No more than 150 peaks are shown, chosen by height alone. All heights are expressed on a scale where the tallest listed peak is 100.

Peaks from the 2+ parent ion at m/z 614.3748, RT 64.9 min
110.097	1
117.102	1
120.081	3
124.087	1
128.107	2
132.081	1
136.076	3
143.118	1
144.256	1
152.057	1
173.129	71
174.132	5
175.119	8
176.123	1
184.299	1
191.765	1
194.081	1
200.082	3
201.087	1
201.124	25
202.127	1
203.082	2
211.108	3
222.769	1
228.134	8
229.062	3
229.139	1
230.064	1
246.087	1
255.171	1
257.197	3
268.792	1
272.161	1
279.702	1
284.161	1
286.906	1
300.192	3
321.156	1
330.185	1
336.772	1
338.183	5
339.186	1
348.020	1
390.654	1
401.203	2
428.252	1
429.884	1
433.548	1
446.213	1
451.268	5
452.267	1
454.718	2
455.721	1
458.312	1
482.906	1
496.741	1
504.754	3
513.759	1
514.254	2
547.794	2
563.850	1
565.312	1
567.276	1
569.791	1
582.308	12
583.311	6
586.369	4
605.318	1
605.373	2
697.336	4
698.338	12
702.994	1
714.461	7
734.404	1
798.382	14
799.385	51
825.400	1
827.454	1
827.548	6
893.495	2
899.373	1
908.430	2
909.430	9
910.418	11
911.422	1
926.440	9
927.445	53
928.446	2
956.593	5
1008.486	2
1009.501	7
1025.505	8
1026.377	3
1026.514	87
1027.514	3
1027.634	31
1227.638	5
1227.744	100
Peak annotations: 1227.744 is precursor; 173.129 is a2; 1027.634 is y9; 201.124 is b2; 175.119 is y1; 714.461 is y6; 827.548 is y7; 956.593 is y8; 174.132 is a2+i; 586.369 is y5; 605.373 is precursor-H2O²⁺; 401.203 is b4; 563.850 is y10²⁺; 458.312 is y4; 272.161 is b3; 176.123 is y1+i; 202.127 is b2+i
Proposed peptide: TVAELKQLVAR (prob. 99%)
Mods: none | Cleavages seen: 8 of 10 | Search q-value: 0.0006 | Protein match: Splicing factor 3B subunit 2 (SF3B2, Q13435) | Position in protein: 461-471 | Protein's organism: Homo sapiens | Measured neutral mass: 1226.735 Da

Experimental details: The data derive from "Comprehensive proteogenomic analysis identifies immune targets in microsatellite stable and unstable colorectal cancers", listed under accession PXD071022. Organism: Homo sapiens. Experimental condition: material: primary tumor tissue (colon); clinical group: colorectal adenocarcinoma; extract: HLA class I peptides (W6/32 immunoprecipitation). No enzymatic digestion preceded the measurement of these peptides. The mass spectrometer used for acquisition was Orbitrap Ascend.